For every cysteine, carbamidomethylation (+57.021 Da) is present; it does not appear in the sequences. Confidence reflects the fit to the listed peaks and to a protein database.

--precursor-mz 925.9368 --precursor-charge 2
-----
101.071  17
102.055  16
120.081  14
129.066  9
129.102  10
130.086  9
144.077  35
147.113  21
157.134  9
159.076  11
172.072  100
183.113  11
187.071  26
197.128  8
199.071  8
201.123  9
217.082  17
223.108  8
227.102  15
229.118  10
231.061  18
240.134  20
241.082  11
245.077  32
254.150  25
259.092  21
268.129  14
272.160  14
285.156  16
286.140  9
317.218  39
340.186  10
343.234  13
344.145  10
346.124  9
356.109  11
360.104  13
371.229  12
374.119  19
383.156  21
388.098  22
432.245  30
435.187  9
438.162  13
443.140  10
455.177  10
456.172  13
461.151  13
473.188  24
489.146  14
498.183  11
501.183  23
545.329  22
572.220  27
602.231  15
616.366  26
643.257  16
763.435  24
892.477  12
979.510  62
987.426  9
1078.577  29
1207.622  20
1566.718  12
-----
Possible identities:
* [Carbamyl]-QLDDEEVSEFALDGLK, 99%
Elemental formula: C79H123N19O32
Calculated monoisotopic mass: 1849.8582 Da
Error: +0.5 ppm
Bonds covered: 12 of 15
Measured neutral mass: 1849.859 Da
Residues whose order the peaks leave open: D3-E5, G14-L15
What each peak is:
- immonium Q, 101.071
- immonium E, 102.055
- immonium F, 120.081
- y1-H2O+, 129.102
- y1-NH3+, 130.086
- a1+, 144.077
- y1+, 147.113
- b1+, 172.072
- int SE-H2O, 199.071
- int LD-CO, 201.123
- int SE, 217.082
- int LD, 229.118
- int DD, 231.061
- int EE-H2O, 241.082
- int DE, 245.077
- int EE, 259.092
- b2-NH3+, 268.129
- b2+, 285.156
- int LDG, 286.140
- y3+, 317.218
- int LDD, 344.145
- int DEE-H2O, 356.109
- int DDE, 360.104
- int DEE, 374.119
- b3-NH3+, 383.156
- y4+, 432.245
- int SEFA, 435.187
- int LDDE, 473.188
- int DDEE, 489.146
- b4-NH3+, 498.183
- y5+, 545.329
- y6+, 616.366
- y7+, 763.435
- y8+, 892.477
- y9+, 979.510
- y10+, 1078.577
- y11+, 1207.622
- y14+, 1566.718

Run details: The sample material stems from Homo sapiens. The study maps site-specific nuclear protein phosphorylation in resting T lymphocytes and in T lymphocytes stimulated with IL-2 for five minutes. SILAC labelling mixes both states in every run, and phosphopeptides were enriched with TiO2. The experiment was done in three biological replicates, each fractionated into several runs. Sample details: material: T lymphocyte nuclei; extract: TiO2 phosphopeptide enrichment; silac mix: resting vs IL-2 stimulated 5 min. The protein sample was treated with trypsin for digestion. Fragmentation method: HCD.